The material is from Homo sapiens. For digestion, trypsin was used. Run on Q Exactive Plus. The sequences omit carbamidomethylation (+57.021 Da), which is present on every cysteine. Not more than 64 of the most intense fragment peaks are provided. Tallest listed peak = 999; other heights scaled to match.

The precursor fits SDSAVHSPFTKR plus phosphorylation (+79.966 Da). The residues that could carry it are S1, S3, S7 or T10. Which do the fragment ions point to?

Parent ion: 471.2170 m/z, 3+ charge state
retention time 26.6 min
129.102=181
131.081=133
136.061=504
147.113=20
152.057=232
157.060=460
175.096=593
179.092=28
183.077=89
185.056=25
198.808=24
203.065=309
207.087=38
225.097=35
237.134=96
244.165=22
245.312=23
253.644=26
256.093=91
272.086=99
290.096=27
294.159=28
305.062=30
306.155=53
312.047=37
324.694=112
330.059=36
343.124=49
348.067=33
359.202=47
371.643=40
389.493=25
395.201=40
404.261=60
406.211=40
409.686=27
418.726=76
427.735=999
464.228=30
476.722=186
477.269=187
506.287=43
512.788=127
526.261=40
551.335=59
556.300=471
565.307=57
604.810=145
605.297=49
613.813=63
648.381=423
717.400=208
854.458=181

S7 bears the modification, and the peptide is SDSAVHS[Phospho]PFTKR. The modification must be on S7, not on T10, to fit y5^2 at 324.694, y3 at 404.261 and y5 at 648.381. S7 accounts for b3 at 290.096, y7^2 at 476.722 and y8^2 at 526.261, which S3 cannot do. S7 fits b2 at 203.065, y7^2 at 476.722 and y10^2 at 605.297; the alternative, S1, fails to.

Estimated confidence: firm, 99%
Peak assignments: y3 = 404.261; y5 = 648.381; y5^2 = 324.694; y7^2 = 476.722; y8^2 = 526.261; y10^2 = 605.297; b2 = 203.065; b3 = 290.096; y6-H3PO4 = 717.400; y6-H3PO4^2 = 359.202; y7-H3PO4 = 854.458; y7-H3PO4^2 = 427.735; y8-H3PO4^2 = 477.269; y9-H3PO4^2 = 512.788; y10-H3PO4^2 = 556.300; y11-H3PO4^2 = 613.813; b2-H2O = 185.056; b3-H2O = 272.086; b4-H2O = 343.124; internal-VH = 237.134; internal-HS[Phospho] = 305.062; internal-SAVH = 395.201